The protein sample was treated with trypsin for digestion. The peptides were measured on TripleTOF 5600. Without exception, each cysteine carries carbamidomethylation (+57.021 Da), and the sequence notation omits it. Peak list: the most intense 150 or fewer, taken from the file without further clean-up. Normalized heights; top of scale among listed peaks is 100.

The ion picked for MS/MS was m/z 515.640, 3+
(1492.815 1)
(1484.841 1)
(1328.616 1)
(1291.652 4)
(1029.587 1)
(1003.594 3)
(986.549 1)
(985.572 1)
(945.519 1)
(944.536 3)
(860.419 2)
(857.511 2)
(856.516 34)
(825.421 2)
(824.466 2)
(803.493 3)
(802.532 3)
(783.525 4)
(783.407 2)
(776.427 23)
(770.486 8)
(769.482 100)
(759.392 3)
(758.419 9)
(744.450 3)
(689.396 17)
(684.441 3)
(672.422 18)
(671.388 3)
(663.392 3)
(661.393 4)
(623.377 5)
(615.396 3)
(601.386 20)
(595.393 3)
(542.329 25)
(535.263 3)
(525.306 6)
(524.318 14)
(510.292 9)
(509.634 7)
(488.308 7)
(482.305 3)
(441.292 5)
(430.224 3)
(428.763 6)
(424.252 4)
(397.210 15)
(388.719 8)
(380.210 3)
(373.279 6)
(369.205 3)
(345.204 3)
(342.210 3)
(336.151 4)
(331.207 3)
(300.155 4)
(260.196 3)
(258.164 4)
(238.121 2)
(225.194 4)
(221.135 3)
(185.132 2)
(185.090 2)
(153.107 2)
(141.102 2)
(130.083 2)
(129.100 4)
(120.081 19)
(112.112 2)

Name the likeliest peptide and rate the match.
KLAQTFSPAIDILK
Match confidence: 0.99

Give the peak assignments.
260.196 y(2) | 373.279 y(3) | 488.308 y(4) | 601.386 y(5) | 672.422 y(6) | 769.482 y(7) | 856.516 y(8) | 428.763 y(8)(2+) | 1003.594 y(9) | 542.329 b(5) | 689.396 b(6) | 345.204 b(6)(2+) | 776.427 b(7) | 388.719 b(7)(2+) | 944.536 b(9) | 985.572 y(9)-H2O | 986.549 y(9)-NH3 | 424.252 b(4)-NH3 | 524.318 b(5)-H2O | 525.306 b(5)-NH3 | 671.388 b(6)-H2O | 758.419 b(7)-H2O | 759.392 b(7)-NH3 | 380.210 b(7)-NH3(2+) | 509.634 prec-H2O(3+) | 185.090 internal SP | 300.155 internal AID | 397.210 internal PAID | 510.292 internal PAIDI | 623.377 internal PAIDIL | 120.081 F immonium | 770.486 y(7) isotope